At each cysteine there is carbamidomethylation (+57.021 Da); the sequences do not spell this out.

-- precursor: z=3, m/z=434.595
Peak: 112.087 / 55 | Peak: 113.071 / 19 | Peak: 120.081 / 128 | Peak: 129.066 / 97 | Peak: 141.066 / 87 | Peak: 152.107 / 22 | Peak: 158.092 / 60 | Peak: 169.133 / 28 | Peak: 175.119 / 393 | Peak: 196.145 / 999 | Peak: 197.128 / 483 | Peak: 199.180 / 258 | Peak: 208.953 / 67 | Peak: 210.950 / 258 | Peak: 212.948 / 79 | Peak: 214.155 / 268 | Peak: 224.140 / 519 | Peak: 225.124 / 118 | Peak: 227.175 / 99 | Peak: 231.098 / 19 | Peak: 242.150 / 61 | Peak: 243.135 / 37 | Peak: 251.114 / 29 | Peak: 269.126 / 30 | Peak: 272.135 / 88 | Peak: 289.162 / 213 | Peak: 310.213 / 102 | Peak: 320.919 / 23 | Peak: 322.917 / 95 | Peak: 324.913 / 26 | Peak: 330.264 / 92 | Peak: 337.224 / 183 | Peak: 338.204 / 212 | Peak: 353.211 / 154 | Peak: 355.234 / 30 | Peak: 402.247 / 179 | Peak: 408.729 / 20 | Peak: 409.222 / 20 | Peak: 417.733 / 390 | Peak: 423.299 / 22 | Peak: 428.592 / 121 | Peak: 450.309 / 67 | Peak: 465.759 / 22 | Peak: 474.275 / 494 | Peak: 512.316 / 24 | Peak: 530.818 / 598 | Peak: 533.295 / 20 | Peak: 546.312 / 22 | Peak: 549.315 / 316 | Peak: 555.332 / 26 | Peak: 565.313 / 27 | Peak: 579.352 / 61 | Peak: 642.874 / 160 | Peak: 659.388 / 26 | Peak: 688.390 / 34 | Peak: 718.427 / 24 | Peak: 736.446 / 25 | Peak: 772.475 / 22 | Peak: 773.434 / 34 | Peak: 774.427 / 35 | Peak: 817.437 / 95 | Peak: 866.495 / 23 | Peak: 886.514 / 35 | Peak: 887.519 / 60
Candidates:
#1 QLLLERFLNR, 99%
Mods: none; Chemical formula: C59H100N18O15; Calculated monoisotopic mass: 1300.7616 Da; Backbone bonds with an ion: 8 of 9; Protein match: SREBP regulating gene protein (SPRING1, Q9H741); Protein's organism: Homo sapiens; Precursor neutral mass: 1300.763 Da
Annotated peaks:
* 530.818 = y8^2+
* 224.140 = b2-18
* 474.275 = y7^2+
* 175.119 = y1
* 417.733 = y6^2+
* 549.315 = y4
* 214.155 = a2
* 199.180 = LL-28 internal
* 289.162 = y2
* 338.204 = b3-17
* 337.224 = b3-18
* 402.247 = y3
* 353.211 = y5^2+
* 120.081 = imm F
* 428.592 = parent-18^3+
* 225.124 = b2-17
* 227.175 = LL internal
* 817.437 = y6-17
* 272.135 = y2-17
* 450.309 = b4-18
* 579.352 = b5-18
* 242.150 = b2
* 158.092 = y1-17
* 112.087 = imm R-17
* 243.135 = LE internal
* 688.390 = y5-17
* 355.234 = b3
* 555.332 = b9-18^2+
* 512.316 = LLER internal
* 465.759 = y7-17^2+
* 408.729 = y6-18^2+
* 409.222 = y6-17^2+

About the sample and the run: The sample under study is from Homo sapiens. Enzyme: trypsin. Dissociation method: HCD.